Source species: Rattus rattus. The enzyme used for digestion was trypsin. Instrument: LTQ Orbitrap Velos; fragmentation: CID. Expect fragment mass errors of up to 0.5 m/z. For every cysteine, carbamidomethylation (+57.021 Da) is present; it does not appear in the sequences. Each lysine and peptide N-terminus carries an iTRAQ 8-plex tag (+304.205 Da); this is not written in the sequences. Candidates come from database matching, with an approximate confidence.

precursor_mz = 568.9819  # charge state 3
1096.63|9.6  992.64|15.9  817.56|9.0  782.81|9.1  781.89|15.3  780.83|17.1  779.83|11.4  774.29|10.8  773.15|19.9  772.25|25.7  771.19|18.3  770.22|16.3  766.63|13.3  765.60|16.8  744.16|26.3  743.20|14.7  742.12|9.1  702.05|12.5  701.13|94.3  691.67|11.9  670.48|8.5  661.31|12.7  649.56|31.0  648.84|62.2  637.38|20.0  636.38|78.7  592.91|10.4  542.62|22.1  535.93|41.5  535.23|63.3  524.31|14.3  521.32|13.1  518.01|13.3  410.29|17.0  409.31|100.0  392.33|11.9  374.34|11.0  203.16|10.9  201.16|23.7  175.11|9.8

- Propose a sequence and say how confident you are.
  SEDIKDFSR (confidence 99%)

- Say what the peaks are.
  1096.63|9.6 [none]  992.64|15.9 [none]  817.56|9.0 [none]  782.81|9.1 [none]  781.89|15.3 [none]  780.83|17.1 [none]  779.83|11.4 [none]  774.29|10.8 [none]  773.15|19.9 [none]  772.25|25.7 [none]  771.19|18.3 [none]  770.22|16.3 [none]  766.63|13.3 [none]  765.60|16.8 [none]  744.16|26.3 [none]  743.20|14.7 [none]  742.12|9.1 [none]  702.05|12.5 [none]  701.13|94.3 [none]  691.67|11.9 [none]  670.48|8.5 [none]  661.31|12.7 [none]  649.56|31.0 [none]  648.84|62.2 [b6^2+]  637.38|20.0 [b3 M+1]  636.38|78.7 [b3]  592.91|10.4 [y7^2+]  542.62|22.1 [none]  535.93|41.5 [none]  535.23|63.3 [y6^2+]  524.31|14.3 [y4]  521.32|13.1 [b2]  518.01|13.3 [none]  410.29|17.0 [y3 M+1]  409.31|100.0 [y3]  392.33|11.9 [b1]  374.34|11.0 [none]  203.16|10.9 [none]  201.16|23.7 [none]  175.11|9.8 [y1]

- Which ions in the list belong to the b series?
  b1, b2, b3 and b6.

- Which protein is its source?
  Disintegrin and metalloproteinase domain-containing protein 17 (Adam17, Q9Z1K9, Rattus norvegicus), residues 169 to 177.